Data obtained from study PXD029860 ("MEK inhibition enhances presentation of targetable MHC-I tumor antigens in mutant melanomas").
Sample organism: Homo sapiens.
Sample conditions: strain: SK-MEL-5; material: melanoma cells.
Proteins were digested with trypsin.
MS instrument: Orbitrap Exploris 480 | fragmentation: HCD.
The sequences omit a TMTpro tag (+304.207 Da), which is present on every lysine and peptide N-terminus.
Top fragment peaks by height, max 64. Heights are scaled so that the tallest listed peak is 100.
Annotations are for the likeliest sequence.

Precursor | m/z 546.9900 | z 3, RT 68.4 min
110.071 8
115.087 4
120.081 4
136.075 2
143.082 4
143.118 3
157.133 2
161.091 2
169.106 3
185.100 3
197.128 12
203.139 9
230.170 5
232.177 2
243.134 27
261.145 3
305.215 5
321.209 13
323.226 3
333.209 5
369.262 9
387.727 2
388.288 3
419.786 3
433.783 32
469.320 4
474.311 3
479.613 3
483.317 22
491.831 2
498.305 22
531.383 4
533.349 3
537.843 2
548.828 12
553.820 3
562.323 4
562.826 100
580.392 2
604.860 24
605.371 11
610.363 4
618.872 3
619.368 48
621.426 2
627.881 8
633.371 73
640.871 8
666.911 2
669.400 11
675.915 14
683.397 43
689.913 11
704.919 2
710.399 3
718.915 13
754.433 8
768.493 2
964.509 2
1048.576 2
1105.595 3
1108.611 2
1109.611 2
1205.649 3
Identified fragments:
562.826	b4(2+)
619.368	b5(2+)
683.397	b6(2+)
433.783	b2(2+)
243.134	internal-EL
498.305	b3(2+)
718.915	b7(2+)
203.139	y2
369.262	b1(2+)
754.433	b8(2+)
305.215	cleaved tag
115.087	internal-AA-28
143.082	internal-AA
610.363	b5-18(2+)
553.820	b4-18(2+)
710.399	b7-17(2+)
Top candidate: KEEELQAAL, probability 0.99
Modifications: only the fixed ones | Chemical formula: C60[13C]14H125N13[15N]4O23 | Monoisotopic mass: 1637.9485 Da | Precursor error: -0.2 ppm | Matched intensity: 51% | Cleavages seen: 8 of 8 | Precursor neutral mass: 1637.948 Da | Specificity: one end was not made by the enzyme